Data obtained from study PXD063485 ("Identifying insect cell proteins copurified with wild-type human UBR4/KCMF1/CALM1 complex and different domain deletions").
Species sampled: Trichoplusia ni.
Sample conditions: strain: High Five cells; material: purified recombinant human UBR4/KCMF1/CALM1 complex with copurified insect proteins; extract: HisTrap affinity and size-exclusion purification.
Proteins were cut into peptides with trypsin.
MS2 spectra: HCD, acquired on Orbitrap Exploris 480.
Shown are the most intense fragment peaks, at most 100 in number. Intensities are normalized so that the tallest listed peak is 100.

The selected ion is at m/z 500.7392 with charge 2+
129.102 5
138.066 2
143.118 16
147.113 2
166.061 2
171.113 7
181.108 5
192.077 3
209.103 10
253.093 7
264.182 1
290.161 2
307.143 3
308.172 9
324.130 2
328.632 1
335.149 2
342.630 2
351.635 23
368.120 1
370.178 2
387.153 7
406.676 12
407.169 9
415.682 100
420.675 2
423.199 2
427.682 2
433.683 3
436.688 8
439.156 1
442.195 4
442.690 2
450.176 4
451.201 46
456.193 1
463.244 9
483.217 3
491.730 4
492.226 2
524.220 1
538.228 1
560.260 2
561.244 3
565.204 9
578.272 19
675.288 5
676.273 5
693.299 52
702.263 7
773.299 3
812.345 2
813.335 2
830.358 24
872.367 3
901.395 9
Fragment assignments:
y1 147.113
y2 307.143
y3 463.244
y4 578.272
y5 693.299
y6 830.358
y6²⁺ 415.682
y7 901.395
y7²⁺ 451.201
b2 171.113
b3 308.172
b4 423.199
b5 538.228
b7²⁺ 427.682
y1-H2O 129.102
y4-H2O 560.260
y4-NH3 561.244
y5-H2O 675.288
y5-NH3 676.273
y6-H2O 812.345
y6-NH3 813.335
y6-H2O²⁺ 406.676
y6-NH3²⁺ 407.169
y7-H2O²⁺ 442.195
y7-NH3²⁺ 442.690
b3-H2O 290.161
a2 143.118
parent-H2O²⁺ 491.730
parent-NH3²⁺ 492.226
int AH-CO 181.108
int AH 209.103
int HD 253.093
int AHD 324.130
int HDD 368.120
int AHDD 439.156
int HDDR 524.220
Call: VAHDDRC[Carbamidomethyl]K - 0.90
Mods: carbamidomethylation on C7 | Chemical formula: C39H65N15O14S | Theoretical neutral mass: 999.4556 Da | Error: +8.2 ppm | Intensity explained: 81% | Backbone bonds with an ion: 7 of 7 | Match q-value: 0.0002 | Order not shown by the fragments: none